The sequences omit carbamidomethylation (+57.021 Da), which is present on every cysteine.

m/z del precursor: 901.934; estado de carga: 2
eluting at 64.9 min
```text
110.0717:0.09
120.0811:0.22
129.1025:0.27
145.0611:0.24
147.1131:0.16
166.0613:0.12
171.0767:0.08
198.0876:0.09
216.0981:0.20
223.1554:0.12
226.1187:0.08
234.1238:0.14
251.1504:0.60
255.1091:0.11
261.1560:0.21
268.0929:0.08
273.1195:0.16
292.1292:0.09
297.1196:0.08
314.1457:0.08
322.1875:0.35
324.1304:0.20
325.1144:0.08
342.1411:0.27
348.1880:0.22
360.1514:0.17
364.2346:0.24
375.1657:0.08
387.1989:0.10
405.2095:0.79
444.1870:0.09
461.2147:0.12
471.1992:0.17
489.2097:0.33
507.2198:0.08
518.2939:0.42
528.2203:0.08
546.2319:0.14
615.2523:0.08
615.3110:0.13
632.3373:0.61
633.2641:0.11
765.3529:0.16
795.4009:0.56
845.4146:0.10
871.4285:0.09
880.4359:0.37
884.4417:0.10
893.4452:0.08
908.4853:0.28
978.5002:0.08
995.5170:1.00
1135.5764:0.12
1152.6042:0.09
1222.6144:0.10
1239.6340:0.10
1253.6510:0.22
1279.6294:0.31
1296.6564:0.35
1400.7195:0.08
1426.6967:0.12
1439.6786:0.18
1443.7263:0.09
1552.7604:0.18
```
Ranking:
* SGAGSFGSR[Deamidated]SLYNLGSNK, 0.99
Molecular formula: C76H119N23O28
Theoretical neutral mass: 1801.8595 Da
Bond coverage: 16 of 17
From protein: Keratin, type II cytoskeletal 2 oral (KRT76, Q01546)
Location: 48-65
Neutral mass: 1801.853 Da
What each peak is:
```text
110.0717:0.09 unknown
120.0811:0.22 Imm-F
129.1025:0.27 y1-H2O
145.0611:0.24 b2
147.1131:0.16 y1
166.0613:0.12 unknown
171.0767:0.08 unknown
198.0876:0.09 b3-H2O
216.0981:0.20 b3
223.1554:0.12 unknown
226.1187:0.08 unknown
234.1238:0.14 unknown
251.1504:0.60 unknown
255.1091:0.11 b4-H2O
261.1560:0.21 y2
268.0929:0.08 unknown
273.1195:0.16 b4
292.1292:0.09 int(GSF)
297.1196:0.08 unknown
314.1457:0.08 unknown
322.1875:0.35 unknown
324.1304:0.20 unknown
325.1144:0.08 unknown
342.1411:0.27 b5-H2O
348.1880:0.22 y3
360.1514:0.17 b5
364.2346:0.24 unknown
375.1657:0.08 unknown
387.1989:0.10 y4-H2O
405.2095:0.79 y4
444.1870:0.09 unknown
461.2147:0.12 unknown
471.1992:0.17 unknown
489.2097:0.33 b6-H2O
507.2198:0.08 b6
518.2939:0.42 y5
528.2203:0.08 unknown
546.2319:0.14 b7-H2O
615.2523:0.08 unknown
615.3110:0.13 y6-NH3
632.3373:0.61 y6
633.2641:0.11 b8-H2O
765.3529:0.16 unknown
795.4009:0.56 y7
845.4146:0.10 unknown
871.4285:0.09 unknown
880.4359:0.37 unknown
884.4417:0.10 unknown
893.4452:0.08 unknown
908.4853:0.28 y8
978.5002:0.08 unknown
995.5170:1.00 y9
1135.5764:0.12 y10-NH3
1152.6042:0.09 y10
1222.6144:0.10 y11-NH3
1239.6340:0.10 y11
1253.6510:0.22 unknown
1279.6294:0.31 y12-NH3
1296.6564:0.35 y12
1400.7195:0.08 unknown
1426.6967:0.12 y13-NH3
1439.6786:0.18 unknown
1443.7263:0.09 y13
1552.7604:0.18 unknown
```

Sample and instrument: This one is from Homo sapiens. Conditions of this sample: material: saliva; clinical group: healthy; fraction: 3. Digestion enzyme: trypsin. The peptide ions were fragmented by HCD.